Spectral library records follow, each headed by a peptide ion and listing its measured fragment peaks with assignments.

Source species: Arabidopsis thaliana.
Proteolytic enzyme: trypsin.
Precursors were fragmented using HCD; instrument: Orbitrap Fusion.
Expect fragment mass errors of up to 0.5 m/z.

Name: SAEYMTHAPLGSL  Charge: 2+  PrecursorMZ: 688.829
* 201.16 0.18 <y2-H2O>
* 209.12 0.09
* 211.06 0.14
* 219.11 0.78 <y2>
* 240.11 0.09
* 258.18 0.26 <y3-H2O>
* 265.09 0.13
* 276.18 0.16 <y3>
* 288.13 0.73 <b3>
* 293.11 0.12
* 310.21 0.12
* 355.22 0.10
* 370.08 0.10
* 423.22 0.13 <a4>
* 441.20 0.27
* 451.13 0.17 <b4>
* 468.37 0.13
* 486.28 0.53 <y5>
* 487.28 0.15 <y5 M+1>
* 489.35 0.09
* 506.23 0.09
* 520.33 0.09
* 535.61 0.08
* 536.88 0.10
* 557.34 0.30 <y6>
* 576.38 0.21
* 604.28 0.41
* 605.18 0.16
* 644.11 0.13
* 644.91 0.10
* 679.59 0.95 <p-H2O(2+)>
* 683.32 0.12 <b6>
* 694.37 0.20 <y7>
* 715.32 0.22
* 733.35 0.33
* 734.49 0.16
* 777.44 0.15 <y8-H2O>
* 792.42 0.13
* 795.45 0.32 <y8>
* 796.38 0.09 <y8 M+1>
* 802.45 0.17
* 814.45 0.14
* 820.37 0.31 <b7>
* 821.35 0.10 <b7 M+1>
* 863.37 0.18 <a8>
* 873.34 0.17 <b8-H2O>
* 874.33 0.10 <b8-H2O M+1>
* 891.42 1.00 <b8>
* 892.41 0.48 <b8 M+1>
* 925.39 0.11
* 926.46 0.40 <y9>
* 927.49 0.17 <y9 M+1>
* 943.45 0.10
* 988.44 0.12 <b9>
* 1071.49 0.10 <y10-H2O>
* 1072.52 0.09 <y10-H2O M+1>
* 1089.55 0.33 <y10>
* 1090.55 0.23 <y10 M+1>
* 1101.49 0.28 <b10>
* 1102.62 0.18 <b10 M+1>
* 1158.55 0.26 <b11>
* 1159.49 0.12 <b11 M+1>
* 1218.52 0.18 <y11>
* 1227.50 0.09 <b12-H2O>
P(correct): 0.99

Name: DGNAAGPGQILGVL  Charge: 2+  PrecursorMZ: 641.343
* 227.14 0.50
* 229.04 0.41
* 231.09 0.71 <y2>
* 242.94 0.36
* 263.13 0.60
* 269.07 0.50 <b3-H2O>
* 270.13 0.52 <y3-H2O or b3-NH3>
* 283.11 0.90
* 284.18 0.48
* 287.08 0.88 <b3>
* 288.03 0.37
* 313.25 0.44
* 340.15 0.66 <b4-H2O>
* 341.15 0.50
* 349.12 0.41
* 358.10 0.52 <b4>
* 359.30 0.47
* 384.43 1.00
* 396.26 0.54
* 397.26 0.58
* 411.33 0.49
* 412.18 0.71
* 413.11 0.48
* 429.18 0.46 <b5>
* 447.40 0.38
* 448.49 0.58
* 453.49 0.36
* 462.10 0.37
* 486.25 0.38 <b6>
* 492.26 0.39
* 496.57 0.46
* 505.18 0.47
* 507.24 0.50
* 510.24 0.45
* 524.23 0.54
* 549.23 0.39
* 566.31 0.43
* 568.27 0.38
* 584.44 0.37
* 593.28 0.35
* 607.30 0.35
* 623.26 0.84
* 624.35 0.58
* 657.25 0.36
* 694.52 0.39
* 695.72 0.41
* 705.59 0.37
* 722.42 0.53
* 751.37 0.87
* 752.24 0.45
* 768.39 0.95 <b9>
* 796.47 0.47 <y8>
* 820.55 0.38
* 863.27 0.37
* 864.41 0.74
* 881.31 0.70 <b10>
* 882.75 0.44
* 889.22 0.39
* 907.38 0.62
* 941.56 0.36
* 1033.61 0.63
* 1034.47 0.69
* 1051.50 0.72 <b12>
* 1052.41 0.43 <b12 M+1>
P(correct): 0.99